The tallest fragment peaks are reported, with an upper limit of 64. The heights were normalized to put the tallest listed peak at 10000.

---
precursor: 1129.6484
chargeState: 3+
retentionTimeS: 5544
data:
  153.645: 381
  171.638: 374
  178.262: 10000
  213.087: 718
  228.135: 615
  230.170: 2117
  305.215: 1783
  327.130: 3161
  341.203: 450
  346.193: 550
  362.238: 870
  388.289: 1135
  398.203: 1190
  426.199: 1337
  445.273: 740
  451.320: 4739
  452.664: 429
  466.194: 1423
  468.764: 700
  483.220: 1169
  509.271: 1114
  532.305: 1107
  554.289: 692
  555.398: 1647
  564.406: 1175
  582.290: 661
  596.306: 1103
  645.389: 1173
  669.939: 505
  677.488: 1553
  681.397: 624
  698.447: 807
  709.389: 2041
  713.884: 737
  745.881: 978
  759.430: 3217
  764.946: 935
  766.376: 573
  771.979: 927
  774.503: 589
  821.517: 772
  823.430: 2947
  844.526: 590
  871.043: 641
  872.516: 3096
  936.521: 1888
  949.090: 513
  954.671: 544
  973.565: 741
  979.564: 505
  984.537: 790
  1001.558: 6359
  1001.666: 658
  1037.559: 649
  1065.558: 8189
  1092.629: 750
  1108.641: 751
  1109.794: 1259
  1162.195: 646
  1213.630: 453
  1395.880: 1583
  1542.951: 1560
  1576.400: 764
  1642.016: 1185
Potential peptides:
- (+304.21)-GM(+15.99)SLNLEPDNVGVVVFGNDK(+304.21)LIK(+304.21) (99%)
Modified residues: a TMTpro tag on the N-terminus, oxidation on M2, a TMTpro tag on K20 and a TMTpro tag on K23 | Error: +3.9 ppm | Bond coverage: 17 of 22 | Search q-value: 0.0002 | Neutral mass: 3385.923 Da
Annotation: 1065.558 = b7, 1001.558 = b7-CH4SO, 451.320 = y1, 759.430 = b5-CH4SO, 327.130 = int. PDN, 872.516 = b6-CH4SO, 823.430 = b5, 709.389 = b4, 936.521 = b6, 305.215 = tag ion, 555.398 = y4++, 1395.880 = y7, 1542.951 = y8, 677.488 = y3, 426.199 = int. PDNV, 1109.794 = y4, 1642.016 = y9, 564.406 = y2, 645.389 = b4-CH4SO, 483.220 = int. PDNVG, 509.271 = b2, 532.305 = b3-CH4SO, 596.306 = b3, 771.979 = y8++, 362.238 = b1, 698.447 = y7++, 821.517 = y9++, 445.273 = b2-CH4SO, 582.290 = int. PDNVGV, 1037.559 = a7, 871.043 = y10++, 681.397 = a4, 774.503 = int. DK(+304.21)LI, 949.090 = y12++, 669.939 = y6++

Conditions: The sample originates from Mus musculus. Conditions of this sample: material: heart. The digesting enzyme was trypsin. Spectra were acquired by HCD fragmentation; the instrument was Orbitrap Fusion Lumos.